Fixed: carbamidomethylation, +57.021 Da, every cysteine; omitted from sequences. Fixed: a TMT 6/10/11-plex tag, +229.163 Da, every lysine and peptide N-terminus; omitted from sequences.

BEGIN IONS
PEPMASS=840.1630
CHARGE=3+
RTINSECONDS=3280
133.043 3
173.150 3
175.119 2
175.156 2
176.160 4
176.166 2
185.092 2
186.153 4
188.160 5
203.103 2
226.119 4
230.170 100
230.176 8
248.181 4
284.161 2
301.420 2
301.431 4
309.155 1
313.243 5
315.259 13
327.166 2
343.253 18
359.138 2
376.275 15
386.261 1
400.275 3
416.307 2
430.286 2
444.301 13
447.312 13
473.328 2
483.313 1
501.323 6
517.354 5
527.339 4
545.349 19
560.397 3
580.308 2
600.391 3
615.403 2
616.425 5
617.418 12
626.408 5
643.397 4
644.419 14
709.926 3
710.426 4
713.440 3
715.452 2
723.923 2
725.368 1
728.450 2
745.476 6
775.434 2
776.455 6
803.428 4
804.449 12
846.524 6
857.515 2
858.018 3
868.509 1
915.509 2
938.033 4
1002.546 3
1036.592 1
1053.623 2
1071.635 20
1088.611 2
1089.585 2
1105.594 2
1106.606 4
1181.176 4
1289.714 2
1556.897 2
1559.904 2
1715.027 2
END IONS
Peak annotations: 133.043: imm(C(cam)), 185.092: TT-H2O internal, 203.103: TT internal, 226.119: PQ internal, 230.170: intact tag, 309.155: PQT-H2O internal, 315.259: a1+, 327.166: PQT internal, 343.253: b1+, 359.138: CPT internal, 376.275: y1+, 416.307: a2+, 430.286: y2-NH3+, 444.301: b2+, 447.312: y2+, 517.354: a3+, 527.339: b3-H2O+, 545.349: b3+, 560.397: y3+, 600.391: y4-NH3+, 616.425: a4+, 617.418: y4+, 626.408: b4-H2O+, 643.397: PTSK internal, 644.419: b4+, 723.923: b9++, 728.450: y5-NH3+, 745.476: y5+, 776.455: a5+, 804.449: b5+, 846.524: y6+, 857.515: y12++, 858.018: y12++ isotope, 868.509: PTSKPQ internal, 1002.546: b7+, 1053.623: y8-H2O+, 1071.635: y8+, 1089.585: b8+
Best hit: LTTVCPTSKPQTQGLAK isolated at M+1
Certainty: good
Mods: only the fixed ones; Monoisotopic mass: 2516.4605 Da; Intensity explained: 76%; Bonds covered: 14 of 16; Source protein: Proto-oncogene tyrosine-protein kinase Src (Src, P05480); Protein's organism: Mus musculus; Order not shown by the fragments: P6-T7, P10-Q11

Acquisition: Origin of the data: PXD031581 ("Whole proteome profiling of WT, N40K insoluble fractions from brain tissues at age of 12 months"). The sample was prepared from Mus musculus. Hippocampus extracted with RIPA; insoluble pellet in 8 M urea/2% SDS, in-gel digestion, TMT labeling, basic pH RP-HPLC into 80 fractions, 2.5 h C18 nanoLC gradient, Q Exactive HF data-dependent MS/MS. Conditions of this sample: run type: fraction series; material: hippocampus; time: 12 months of age; extract: RIPA-insoluble fraction (8 M urea, 2% SDS); tmt mix: wild type and N40K transgenic; fraction: 30. Digest: trypsin. Measured on Q Exactive HF (HCD).